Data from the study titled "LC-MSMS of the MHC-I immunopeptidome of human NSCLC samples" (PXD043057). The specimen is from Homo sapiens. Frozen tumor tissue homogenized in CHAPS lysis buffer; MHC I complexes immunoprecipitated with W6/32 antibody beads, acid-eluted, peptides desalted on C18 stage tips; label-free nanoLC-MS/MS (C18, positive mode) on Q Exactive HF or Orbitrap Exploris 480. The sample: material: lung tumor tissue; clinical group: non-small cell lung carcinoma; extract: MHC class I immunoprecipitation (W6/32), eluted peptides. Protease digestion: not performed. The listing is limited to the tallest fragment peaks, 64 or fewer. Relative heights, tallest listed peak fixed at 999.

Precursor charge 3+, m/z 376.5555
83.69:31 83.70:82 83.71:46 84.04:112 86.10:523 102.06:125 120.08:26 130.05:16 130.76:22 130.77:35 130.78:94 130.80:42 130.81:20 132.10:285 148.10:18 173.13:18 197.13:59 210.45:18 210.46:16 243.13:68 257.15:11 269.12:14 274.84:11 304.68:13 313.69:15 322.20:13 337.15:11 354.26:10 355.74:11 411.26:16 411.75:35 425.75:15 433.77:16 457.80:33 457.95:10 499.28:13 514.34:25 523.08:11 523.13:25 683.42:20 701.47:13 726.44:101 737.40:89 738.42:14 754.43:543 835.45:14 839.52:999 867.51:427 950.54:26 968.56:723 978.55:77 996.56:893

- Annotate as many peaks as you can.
  132.10 y(1) +L | 257.15 b(4)^2+ | 313.69 b(5)^2+ +L | 754.43 b(6) +Q | 867.51 b(7) +L | 996.56 b(8) +E | 243.13 y(2)-18 | 269.12 b(2)-17 | 304.68 b(5)-18^2+ | 737.40 b(6)-17 | 425.75 b(7)-17^2+ | 978.55 b(8)-18 | 102.06 a(1) | 726.44 a(6) | 839.52 a(7) | 968.56 a(8) | 84.04 imm(E-18) | 86.10 imm(L/I)

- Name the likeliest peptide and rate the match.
  ERARLQLEL
Certainty: 0.90
Not ruled out: -

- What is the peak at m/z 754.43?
  The identity of the m/z 754.43 peak is b(6): the first 6 residues (ERARLQ), charge 1+.

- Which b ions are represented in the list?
  b4, b5, b6, b7 and b8.